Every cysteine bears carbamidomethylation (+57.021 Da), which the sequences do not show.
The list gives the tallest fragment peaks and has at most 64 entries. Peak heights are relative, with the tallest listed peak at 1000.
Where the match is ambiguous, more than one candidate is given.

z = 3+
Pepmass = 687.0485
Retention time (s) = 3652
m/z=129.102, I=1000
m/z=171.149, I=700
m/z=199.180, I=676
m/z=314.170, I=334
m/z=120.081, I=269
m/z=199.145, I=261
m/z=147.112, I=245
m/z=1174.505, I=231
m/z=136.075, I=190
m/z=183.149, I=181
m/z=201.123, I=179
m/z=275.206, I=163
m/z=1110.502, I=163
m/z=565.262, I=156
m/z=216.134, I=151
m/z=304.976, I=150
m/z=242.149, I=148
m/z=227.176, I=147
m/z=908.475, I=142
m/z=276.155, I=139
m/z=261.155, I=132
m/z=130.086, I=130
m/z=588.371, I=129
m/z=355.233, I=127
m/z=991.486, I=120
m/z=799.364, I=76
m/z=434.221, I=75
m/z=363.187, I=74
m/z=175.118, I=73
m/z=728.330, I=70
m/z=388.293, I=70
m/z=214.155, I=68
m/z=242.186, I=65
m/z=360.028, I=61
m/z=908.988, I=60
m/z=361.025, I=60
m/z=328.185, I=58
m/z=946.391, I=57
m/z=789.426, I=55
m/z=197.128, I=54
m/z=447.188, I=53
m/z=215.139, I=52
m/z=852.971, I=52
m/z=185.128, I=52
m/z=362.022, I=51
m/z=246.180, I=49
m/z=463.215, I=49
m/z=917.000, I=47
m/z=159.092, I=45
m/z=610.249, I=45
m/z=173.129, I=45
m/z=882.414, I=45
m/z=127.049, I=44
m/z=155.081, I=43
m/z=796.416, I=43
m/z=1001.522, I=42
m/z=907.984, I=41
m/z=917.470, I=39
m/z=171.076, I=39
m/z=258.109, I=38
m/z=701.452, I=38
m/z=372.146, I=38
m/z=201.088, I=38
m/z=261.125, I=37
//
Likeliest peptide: LIQLNQEKDFEIAELKK - 0.99
Molecular formula: C93H155N23O29
Calculated monoisotopic mass: 2058.1361 Da
Precursor error: -6.0 ppm
Matched intensity: 44%
Backbone bonds with an ion: 8 of 16
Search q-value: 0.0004
Neutral mass: 2058.124 Da
Residues whose order the peaks leave open: N5-E11, A13-E14
Explained peaks: 120.08: Imm-F, 129.10: y(1)-H2O, 130.09: y(1)-NH3, 147.11: y(1), 199.18: a(2), 227.18: b(2), 275.21: y(2), 314.17: int EIA, 355.23: b(3), 388.29: y(3), 588.37: y(5), 701.45: y(6), 796.42: y(13)++, 852.97: y(14)++, 907.98: y(15)-H2O++, 908.48: y(15)-NH3++, 917.00: y(15)++

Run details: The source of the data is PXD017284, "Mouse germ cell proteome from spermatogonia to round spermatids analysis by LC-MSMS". Source organism: Mus musculus. Recorded for this sample: material: male germ cells; fraction: fraction 3. enzyme=trypsin. Setup: Q Exactive HF, HCD.